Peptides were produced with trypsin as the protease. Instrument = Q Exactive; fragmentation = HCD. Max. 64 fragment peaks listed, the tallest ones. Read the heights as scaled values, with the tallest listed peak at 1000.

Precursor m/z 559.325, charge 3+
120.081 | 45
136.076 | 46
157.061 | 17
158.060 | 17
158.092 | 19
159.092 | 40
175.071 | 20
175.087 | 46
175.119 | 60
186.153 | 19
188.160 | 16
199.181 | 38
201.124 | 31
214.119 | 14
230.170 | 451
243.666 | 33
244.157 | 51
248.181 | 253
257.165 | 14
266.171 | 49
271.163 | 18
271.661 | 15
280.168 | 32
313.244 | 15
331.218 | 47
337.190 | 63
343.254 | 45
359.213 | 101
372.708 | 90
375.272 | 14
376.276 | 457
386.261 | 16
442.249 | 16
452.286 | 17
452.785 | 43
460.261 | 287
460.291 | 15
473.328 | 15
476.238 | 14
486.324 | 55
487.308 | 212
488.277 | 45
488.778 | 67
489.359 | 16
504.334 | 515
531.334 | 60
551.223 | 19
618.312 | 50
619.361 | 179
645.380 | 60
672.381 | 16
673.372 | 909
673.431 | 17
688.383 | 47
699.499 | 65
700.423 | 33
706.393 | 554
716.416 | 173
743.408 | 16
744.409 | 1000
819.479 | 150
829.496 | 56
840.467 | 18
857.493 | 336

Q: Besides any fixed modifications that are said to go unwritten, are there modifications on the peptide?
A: Yes. The peptide carries the following: a TMT 6/10/11-plex tag on the N-terminus and a TMT 6/10/11-plex tag on K11.

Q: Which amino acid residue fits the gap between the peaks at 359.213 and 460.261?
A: The residue mass of threonine (T) is 101.048, which matches the gap of 101.048.

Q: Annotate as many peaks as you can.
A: TV internal (201.12) | VN internal (214.12) | tag ion (230.17) | y2-NH3++ (244.16) | a1 (331.22) | b1 (359.21) | y1 (376.28) | b2-H2O (442.25) | b2 (460.26) | y2-H2O (486.32) | y2-NH3 (487.31) | y2 (504.33) | a3 (531.33) | y3 (619.36) | a4 (645.38) | b4 (673.37) | y4-H2O (688.38) | y4 (706.39) | a5 (716.42) | b5 (744.41) | y5 (819.48) | a6 (829.50) | b6-NH3 (840.47) | b6 (857.49)

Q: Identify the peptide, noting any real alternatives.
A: (+229.16)-ETVNALISDQK(+229.16)
Confidence in the match: 99%

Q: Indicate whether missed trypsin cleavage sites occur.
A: None present.

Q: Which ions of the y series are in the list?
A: y1, y2, y3, y4 and y5.